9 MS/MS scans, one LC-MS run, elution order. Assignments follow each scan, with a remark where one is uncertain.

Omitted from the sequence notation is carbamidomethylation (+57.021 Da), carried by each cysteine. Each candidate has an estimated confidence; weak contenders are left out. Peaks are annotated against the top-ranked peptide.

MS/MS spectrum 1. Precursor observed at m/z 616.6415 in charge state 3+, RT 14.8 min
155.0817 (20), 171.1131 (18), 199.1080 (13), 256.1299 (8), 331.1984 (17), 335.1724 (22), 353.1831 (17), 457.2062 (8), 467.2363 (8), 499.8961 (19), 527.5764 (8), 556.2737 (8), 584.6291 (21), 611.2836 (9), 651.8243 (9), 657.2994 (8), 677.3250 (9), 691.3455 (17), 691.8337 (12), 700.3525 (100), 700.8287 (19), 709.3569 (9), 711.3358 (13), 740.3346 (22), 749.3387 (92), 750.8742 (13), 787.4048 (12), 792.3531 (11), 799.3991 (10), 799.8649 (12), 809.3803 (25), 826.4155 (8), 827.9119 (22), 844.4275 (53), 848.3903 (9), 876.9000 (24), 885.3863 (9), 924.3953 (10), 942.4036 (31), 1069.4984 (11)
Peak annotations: -
Peptide call: no reliable match

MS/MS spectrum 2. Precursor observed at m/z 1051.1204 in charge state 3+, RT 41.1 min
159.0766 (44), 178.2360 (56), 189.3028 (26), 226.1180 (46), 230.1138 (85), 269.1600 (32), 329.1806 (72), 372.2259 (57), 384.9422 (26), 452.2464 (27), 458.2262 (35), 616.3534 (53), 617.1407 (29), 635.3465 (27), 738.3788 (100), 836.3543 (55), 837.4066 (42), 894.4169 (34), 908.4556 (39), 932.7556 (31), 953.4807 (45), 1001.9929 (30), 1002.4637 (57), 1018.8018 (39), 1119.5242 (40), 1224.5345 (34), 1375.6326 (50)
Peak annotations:
372.2259  y3 +PQK
836.3543  y7
159.0766  b2 +SA
230.1138  b3 +A
329.1806  b4 +V
837.4066  b8
908.4556  b9 +A
738.3788  y7-H3PO4
226.1180  int(PQ)
Peptide call: SAAVLEEHAQEDTAQETHLSS[+79.9663]PAES[+79.9663]PQK as its M+1 isotope
Conf.: favoured
Lower-ranked matches: SAAVLEEHAQEDTAQETHLS[+79.9663]SPAES[+79.9663]PQK as its M+1 isotope (outside chance); SAAVLEEHAQEDTAQET[+79.9663]HLSSPAES[+79.9663]PQK as its M+1 isotope (outside chance)
The peaks do not settle the modification site.

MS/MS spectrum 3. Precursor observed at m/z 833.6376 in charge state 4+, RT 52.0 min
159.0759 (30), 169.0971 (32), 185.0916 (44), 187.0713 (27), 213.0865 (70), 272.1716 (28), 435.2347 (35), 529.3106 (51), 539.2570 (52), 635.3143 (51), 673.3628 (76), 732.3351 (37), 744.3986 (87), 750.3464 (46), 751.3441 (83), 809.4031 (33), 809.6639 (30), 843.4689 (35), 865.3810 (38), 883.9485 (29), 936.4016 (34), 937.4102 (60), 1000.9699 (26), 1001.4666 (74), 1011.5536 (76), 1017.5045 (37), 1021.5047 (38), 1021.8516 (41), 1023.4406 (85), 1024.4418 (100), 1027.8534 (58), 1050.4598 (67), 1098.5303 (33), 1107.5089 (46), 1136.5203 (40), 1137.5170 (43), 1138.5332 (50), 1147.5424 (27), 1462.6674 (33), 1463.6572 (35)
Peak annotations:
529.3106  y5
673.3628  y7 +GS
744.3986  y8 +A
843.4689  y9 +V
1011.5536  y11 +PA
1050.4598  b9-H3PO4
Peptide call: T[+79.9663]S[+79.9663]INSLRSEHTNGAALHPDASPAVAGSPAVSR as its M+1 isotope
Conf.: outside chance
Lower-ranked matches: T[+79.9663]SINS[+79.9663]LRSEHTNGAALHPDASPAVAGSPAVSR as its M+1 isotope (outside chance); T[+79.9663]SINSLRS[+79.9663]EHTNGAALHPDASPAVAGSPAVSR as its M+1 isotope (outside chance); TS[+79.9663]INS[+79.9663]LRSEHTNGAALHPDASPAVAGSPAVSR as its M+1 isotope (outside chance)
The peaks do not settle the modification site.

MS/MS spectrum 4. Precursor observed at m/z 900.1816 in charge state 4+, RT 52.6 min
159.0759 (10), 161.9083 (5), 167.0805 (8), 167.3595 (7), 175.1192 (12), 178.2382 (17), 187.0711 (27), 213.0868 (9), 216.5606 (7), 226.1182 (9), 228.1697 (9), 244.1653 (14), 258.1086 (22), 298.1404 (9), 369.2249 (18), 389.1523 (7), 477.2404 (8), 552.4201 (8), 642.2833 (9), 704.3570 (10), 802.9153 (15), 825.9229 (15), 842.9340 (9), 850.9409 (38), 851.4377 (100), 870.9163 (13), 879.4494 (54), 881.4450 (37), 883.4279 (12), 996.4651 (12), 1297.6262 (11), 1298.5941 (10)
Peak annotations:
175.1192  y1 +R
369.2249  y3 +PP
881.4450  y9
996.4651  y10 +D
704.3570  y14^2
187.0711  b2 +GE
258.1086  b3 +A
389.1523  b4 +M
1298.5941  y25-NH3^2
642.2833  b7-H2O
159.0759  a2
298.1404  int(PAE)
Peptide call: GEAMATVVKPEES[+79.9663]PAEVTSPVGPEKDPGSAAEPPR as its M+1 isotope
Conf.: outside chance
Lower-ranked matches: GEAMATVVKPEESPAEVTS[+79.9663]PVGPEKDPGSAAEPPR as its M+1 isotope (outside chance)
The peaks do not settle the modification site.

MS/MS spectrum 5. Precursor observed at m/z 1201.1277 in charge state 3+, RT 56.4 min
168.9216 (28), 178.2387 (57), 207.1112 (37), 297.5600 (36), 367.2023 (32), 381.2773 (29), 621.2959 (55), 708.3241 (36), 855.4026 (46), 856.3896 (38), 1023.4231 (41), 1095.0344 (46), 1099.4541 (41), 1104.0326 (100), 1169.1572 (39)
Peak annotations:
621.2959  y6
708.3241  y7 +S
855.4026  y8 +F
1099.4541  y10 +ED
207.1112  a2
Peptide call: SFEDSGGGY[+79.9663]TPDCSSNENLTSSEEDFSSGQSSR as its M+1 isotope
Conf.: outside chance
Lower-ranked matches: SFEDSGGGYTPDCSSNENLT[+79.9663]SSEEDFSSGQSSR as its M+1 isotope (outside chance); SFEDSGGGYT[+79.9663]PDCSSNENLTSSEEDFSSGQSSR as its M+1 isotope (outside chance); SFEDSGGGYTPDCSSNENLTS[+79.9663]SEEDFSSGQSSR as its M+1 isotope (outside chance)
The peaks do not settle the modification site.

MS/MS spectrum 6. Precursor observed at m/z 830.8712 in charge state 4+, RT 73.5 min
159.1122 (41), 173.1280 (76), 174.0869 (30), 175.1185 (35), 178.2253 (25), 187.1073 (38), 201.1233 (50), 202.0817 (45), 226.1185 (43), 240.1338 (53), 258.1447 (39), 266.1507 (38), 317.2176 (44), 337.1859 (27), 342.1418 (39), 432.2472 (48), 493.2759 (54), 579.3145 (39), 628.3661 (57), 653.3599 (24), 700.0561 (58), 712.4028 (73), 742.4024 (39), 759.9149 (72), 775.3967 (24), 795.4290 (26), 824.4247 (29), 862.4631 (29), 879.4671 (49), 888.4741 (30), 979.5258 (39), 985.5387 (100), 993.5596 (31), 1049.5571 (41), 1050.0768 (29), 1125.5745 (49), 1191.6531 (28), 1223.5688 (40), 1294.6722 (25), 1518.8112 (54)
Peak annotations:
175.1185  y1 +R
985.5387  y9
493.2759  y9^2
201.1233  b2 +SL
173.1280  a2
Peptide call: SLAES[+79.9663]IDEALNCHPSGPMSEEPGSAQLEKR as its M+1 isotope
Conf.: outside chance
Lower-ranked matches: SLAESIDEALNCHPS[+79.9663]GPMSEEPGSAQLEKR as its M+1 isotope (outside chance); SLAESIDEALNCHPSGPMS[+79.9663]EEPGSAQLEKR as its M+1 isotope (outside chance)
The peaks do not settle the modification site.

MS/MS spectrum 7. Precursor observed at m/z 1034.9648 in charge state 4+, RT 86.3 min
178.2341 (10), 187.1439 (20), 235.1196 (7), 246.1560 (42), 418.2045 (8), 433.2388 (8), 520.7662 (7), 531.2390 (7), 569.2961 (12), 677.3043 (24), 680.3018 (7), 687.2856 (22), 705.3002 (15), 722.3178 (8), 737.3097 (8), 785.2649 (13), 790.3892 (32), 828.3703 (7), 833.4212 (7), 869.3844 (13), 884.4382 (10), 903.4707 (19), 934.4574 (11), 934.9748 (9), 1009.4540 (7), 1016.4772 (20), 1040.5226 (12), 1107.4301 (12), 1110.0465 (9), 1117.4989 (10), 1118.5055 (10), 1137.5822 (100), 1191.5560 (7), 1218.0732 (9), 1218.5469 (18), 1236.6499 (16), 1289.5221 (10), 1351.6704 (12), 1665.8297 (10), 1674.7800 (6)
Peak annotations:
246.1560  y2 +AR
418.2045  y4 +GD
677.3043  y6 +MQ
790.3892  y7 +I
903.4707  y8 +I
1040.5226  y9 +H
520.7662  y9^2
1137.5822  y10 +P
569.2961  y10^2
1236.6499  y11 +V
1351.6704  y12 +D
1665.8297  y16
833.4212  y16^2
934.4574  y18^2 +TT
1110.0465  y21^2 +STY
705.3002  b7-H3PO4
785.2649  b7-H2O
1107.4301  b10-H2O
235.1196  int(PH)
Peptide call: EPS[+79.9663]GNHTPPQLS[+79.9663]PSLSQSTYTTGGSLDVPHIIMQGDAR as its M+1 isotope
Conf.: outside chance
Lower-ranked matches: EPSGNHT[+79.9663]PPQLS[+79.9663]PSLSQSTYTTGGSLDVPHIIMQGDAR as its M+1 isotope (outside chance); EPS[+79.9663]GNHT[+79.9663]PPQLSPSLSQSTYTTGGSLDVPHIIMQGDAR as its M+1 isotope (outside chance); EPS[+79.9663]GNHTPPQLSPS[+79.9663]LSQSTYTTGGSLDVPHIIMQGDAR as its M+1 isotope (outside chance)
The peaks do not settle the modification site.

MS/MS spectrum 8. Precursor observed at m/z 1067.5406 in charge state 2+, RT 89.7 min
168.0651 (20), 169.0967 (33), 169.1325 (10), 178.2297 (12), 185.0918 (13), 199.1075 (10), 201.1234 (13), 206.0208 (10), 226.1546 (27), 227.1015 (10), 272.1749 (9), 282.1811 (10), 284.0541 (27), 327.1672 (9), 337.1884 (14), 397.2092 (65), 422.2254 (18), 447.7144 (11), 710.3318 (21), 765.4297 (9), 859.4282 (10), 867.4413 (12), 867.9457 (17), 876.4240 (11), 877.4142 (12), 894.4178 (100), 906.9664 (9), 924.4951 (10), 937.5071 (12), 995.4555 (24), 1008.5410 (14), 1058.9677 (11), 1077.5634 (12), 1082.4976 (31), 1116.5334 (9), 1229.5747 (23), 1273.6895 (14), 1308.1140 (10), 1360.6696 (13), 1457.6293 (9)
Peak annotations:
272.1749  y2 +PR
894.4178  y7
995.4555  y8 +T
876.4240  y7-H2O
169.0967  b2-H2O
Peptide call: VSKAVDAPPSSVTSTPRT[+79.9663]PR as its M+1 isotope
Conf.: outside chance
Lower-ranked matches: VSKAVDAPPSSVTST[+79.9663]PRTPR as its M+1 isotope (outside chance); VS[+79.9663]KAVDAPPSSVTSTPRTPR as its M+1 isotope (outside chance); VSKAVDAPPSSVTS[+79.9663]TPRTPR as its M+1 isotope (outside chance)
The peaks do not settle the modification site.

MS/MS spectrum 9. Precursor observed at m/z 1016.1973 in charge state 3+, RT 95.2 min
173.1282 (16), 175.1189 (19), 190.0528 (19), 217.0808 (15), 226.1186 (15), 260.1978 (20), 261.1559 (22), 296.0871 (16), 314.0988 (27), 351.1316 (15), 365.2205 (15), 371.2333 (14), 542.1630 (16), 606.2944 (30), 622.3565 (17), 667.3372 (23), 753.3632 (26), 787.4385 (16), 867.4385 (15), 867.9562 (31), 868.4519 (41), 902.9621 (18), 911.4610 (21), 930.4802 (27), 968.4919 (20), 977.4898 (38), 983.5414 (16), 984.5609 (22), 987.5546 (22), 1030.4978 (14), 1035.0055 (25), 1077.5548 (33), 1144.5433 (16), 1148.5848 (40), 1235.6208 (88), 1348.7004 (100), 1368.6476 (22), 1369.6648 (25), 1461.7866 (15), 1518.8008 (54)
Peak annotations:
175.1189  y1 +R
930.4802  y8
1077.5548  y9 +F
1148.5848  y10 +A
1235.6208  y11 +S
1348.7004  y12 +I
1461.7866  y13 +I
1518.8008  y14 +G
Peptide call: M[+15.9949]NLLAENGRLGNTQGIISAFSTIMSVHR
Conf.: probable
Lower-ranked matches: none in contention

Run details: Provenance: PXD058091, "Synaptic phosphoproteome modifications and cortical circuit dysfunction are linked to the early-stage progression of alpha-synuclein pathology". The biological material was derived from Mus musculus. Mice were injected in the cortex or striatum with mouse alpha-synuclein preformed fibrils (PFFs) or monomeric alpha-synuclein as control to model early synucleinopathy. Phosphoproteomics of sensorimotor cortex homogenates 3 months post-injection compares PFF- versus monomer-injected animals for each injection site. Cortex homogenized in ammonium bicarbonate with inhibitors, acetone precipitated, reduced/alkylated (iodoethanol), barocycler trypsin digestion, C18 desalting, PolyMAC phosphopeptide enrichment; nanoLC C18 160-min gradient, Orbitrap Fusion Lumos DDA HCD. Conditions of this sample: strain: C57; material: sensorimotor cortex homogenate; treatment: alpha-synuclein preformed fibrils; time: 3 months post-injection; extract: phosphopeptide enrichment (PolyMAC). Digest: trypsin. Peptides were fragmented with HCD and the spectra were recorded on Orbitrap Fusion Lumos.